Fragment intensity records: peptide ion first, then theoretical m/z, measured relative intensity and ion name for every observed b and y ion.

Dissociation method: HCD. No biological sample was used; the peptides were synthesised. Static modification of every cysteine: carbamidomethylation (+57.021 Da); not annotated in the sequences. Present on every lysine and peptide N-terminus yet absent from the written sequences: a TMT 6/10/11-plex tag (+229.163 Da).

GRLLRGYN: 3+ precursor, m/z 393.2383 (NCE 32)
- 133.061 (82.4) (y1+)
- 222.150 (100.0) (b2++)
- 278.692 (14.7) (b3++)
- 335.234 (14.7) (b4++)
- 441.795 (23.5) (b6++)
- 509.247 (11.8) (y4+)
- 523.327 (41.2) (b7++)
- 622.331 (20.6) (y5+)
- 735.415 (23.5) (y6+)

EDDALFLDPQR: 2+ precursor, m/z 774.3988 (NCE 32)
- 175.119 (11.9) (y1+)
- 400.230 (100.0) (y3+)
- 474.240 (3.4) (b2+)
- 589.267 (15.3) (b3+)
- 660.304 (5.1) (b4+)
- 773.388 (10.2) (b5+)
- 920.456 (6.8) (b6+)
- 959.531 (5.1) (y8+)
- 1033.540 (3.4) (b7+)
- 1148.567 (28.8) (b8+)

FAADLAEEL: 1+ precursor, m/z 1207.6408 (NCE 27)
- 377.239 (17.0) (b1+)
- 448.276 (21.0) (b2+)
- 519.313 (22.0) (b3+)
- 634.340 (100.0) (b4+)
- 747.424 (57.0) (b5+)
- 818.461 (63.0) (b6+)
- 831.409 (1.0) (y8+)
- 947.504 (62.0) (b7+)
- 1076.546 (67.0) (b8+)

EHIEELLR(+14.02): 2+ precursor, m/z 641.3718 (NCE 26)
- 189.135 (100.0) (y1+)
- 359.213 (78.0) (b1+)
- 415.303 (50.0) (y3+)
- 434.224 (65.0) (b5++)
- 462.269 (9.0) (y7++)
- 490.766 (71.0) (b6++)
- 496.272 (26.0) (b2+)
- 544.345 (37.0) (y4+)
- 547.308 (18.0) (b7++)
- 609.356 (28.0) (b3+)
- 673.388 (26.0) (y5+)
- 738.398 (34.0) (b4+)
- 786.472 (24.0) (y6+)
- 867.441 (53.0) (b5+)
- 923.531 (61.0) (y7+)
- 980.525 (33.0) (b6+)
- 1093.609 (67.0) (b7+)

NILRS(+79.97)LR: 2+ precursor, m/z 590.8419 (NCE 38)
- 175.119 (100.0) (y1+)
- 288.203 (72.0) (y2+)
- 344.213 (58.0) (b1+)
- 363.745 (39.0) (b4++)
- 447.244 (8.0) (b5++)
- 455.201 (7.0) (y3+)
- 457.297 (52.0) (b2+)
- 570.381 (39.0) (b3+)
- 726.482 (18.0) (b4+)
- 893.481 (5.0) (b5+)

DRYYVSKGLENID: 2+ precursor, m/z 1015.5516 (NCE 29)
- 247.129 (1.0) (y2+)
- 345.197 (11.0) (b1+)
- 501.298 (9.0) (b2+)
- 664.362 (3.0) (b3+)
- 685.895 (20.0) (b7++)
- 714.406 (12.0) (b8++)
- 770.948 (20.0) (b9++)
- 827.425 (6.0) (b4+)
- 835.469 (67.0) (b10++)
- 843.457 (70.0) (y12++)
- 892.491 (100.0) (b11++)
- 926.493 (14.0) (b5+)
- 949.033 (92.0) (b12++)
- 1104.610 (13.0) (y8+)
- 1203.678 (4.0) (y9+)
- 1366.742 (3.0) (y10+)
- 1529.805 (3.0) (y11+)

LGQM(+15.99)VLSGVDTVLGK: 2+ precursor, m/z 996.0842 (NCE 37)
- 343.254 (55.1) (b1+)
- 376.276 (55.1) (y1+)
- 400.276 (29.6) (b2+)
- 433.297 (100.0) (y2+)
- 528.334 (54.1) (b3+)
- 546.381 (75.5) (y3+)
- 645.450 (25.5) (y4+)
- 675.370 (20.4) (b4+)
- 746.497 (77.5) (y5+)
- 774.438 (21.4) (b5+)
- 861.524 (34.7) (y6+)
- 887.522 (16.3) (b6+)
- 960.593 (9.2) (y7+)
- 974.554 (11.2) (b7+)
- 1017.614 (44.9) (y8+)
- 1031.576 (8.2) (b8+)
- 1104.646 (58.2) (y9+)
- 1130.644 (5.1) (b9+)
- 1217.730 (41.8) (y10+)
- 1245.671 (13.3) (b10+)
- 1316.799 (17.3) (y11+)
- 1346.719 (6.1) (b11+)
- 1445.787 (4.1) (b12+)
- 1558.871 (4.1) (b13+)
- 1648.914 (3.1) (y14+)

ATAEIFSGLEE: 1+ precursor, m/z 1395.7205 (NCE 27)
- 301.207 (7.0) (b1+)
- 402.255 (9.0) (b2+)
- 473.292 (11.0) (b3+)
- 534.241 (2.0) (y5+)
- 602.335 (63.0) (b4+)
- 681.309 (3.0) (y6+)
- 715.419 (93.0) (b5+)
- 794.393 (3.0) (y7+)
- 862.487 (88.0) (b6+)
- 923.436 (1.0) (y8+)
- 949.519 (62.0) (b7+)
- 1006.541 (45.0) (b8+)
- 1095.520 (2.0) (y10+)
- 1119.625 (93.0) (b9+)
- 1248.667 (100.0) (b10+)

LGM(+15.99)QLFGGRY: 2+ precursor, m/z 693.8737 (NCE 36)
- 182.081 (9.6) (y1+)
- 338.182 (11.0) (y2+)
- 343.254 (100.0) (b1+)
- 395.204 (5.5) (y3+)
- 400.276 (32.9) (b2+)
- 452.225 (17.8) (y4+)
- 547.311 (12.3) (b3+)
- 599.294 (16.4) (y5+)
- 603.337 (12.3) (b9++)
- 675.370 (30.1) (b4+)
- 712.378 (24.7) (y6+)
- 788.454 (21.9) (b5+)
- 840.436 (34.3) (y7+)
- 935.522 (12.3) (b6+)
- 1044.493 (9.6) (y9+)